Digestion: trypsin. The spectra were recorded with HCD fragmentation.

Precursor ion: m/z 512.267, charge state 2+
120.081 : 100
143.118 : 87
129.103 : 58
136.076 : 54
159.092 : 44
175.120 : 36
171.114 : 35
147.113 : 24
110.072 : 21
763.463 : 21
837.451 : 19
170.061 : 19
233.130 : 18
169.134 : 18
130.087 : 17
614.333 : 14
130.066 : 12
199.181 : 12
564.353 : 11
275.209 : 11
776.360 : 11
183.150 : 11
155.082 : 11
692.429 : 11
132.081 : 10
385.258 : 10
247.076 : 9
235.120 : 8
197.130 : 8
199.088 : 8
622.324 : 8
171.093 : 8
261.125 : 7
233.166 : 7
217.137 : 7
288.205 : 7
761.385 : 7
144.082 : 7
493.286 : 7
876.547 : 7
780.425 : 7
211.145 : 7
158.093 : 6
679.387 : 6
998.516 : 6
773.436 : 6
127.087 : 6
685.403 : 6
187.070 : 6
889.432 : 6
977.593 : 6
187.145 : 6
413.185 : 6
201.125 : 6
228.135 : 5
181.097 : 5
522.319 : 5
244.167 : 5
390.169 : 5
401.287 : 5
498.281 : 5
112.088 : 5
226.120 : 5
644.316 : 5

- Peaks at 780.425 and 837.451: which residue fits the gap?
  Gap: 57.026 | Match: glycine (G) | Residue mass: 57.021

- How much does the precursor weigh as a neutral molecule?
  Evaluating 2 × (m/z − 1.00728) gives 1022.519 Da.

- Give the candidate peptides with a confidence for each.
  1) WGTDYLLR [very high]

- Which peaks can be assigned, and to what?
  immonium R-NH3 112.09, immonium Y 136.08, y1-NH3 158.09, immonium W 159.09, y1 175.12, y2 288.21, y3 401.29, y4 564.35, y5 679.39, y6 780.43, y7 837.45
Likely also present: AVMDAATIAGLHPLR, charge 3, m/z 512.62; its peaks: b2 171.11, y3 385.26, y4 522.32, y6 692.43, y7 763.46, y8 876.55, y9 977.59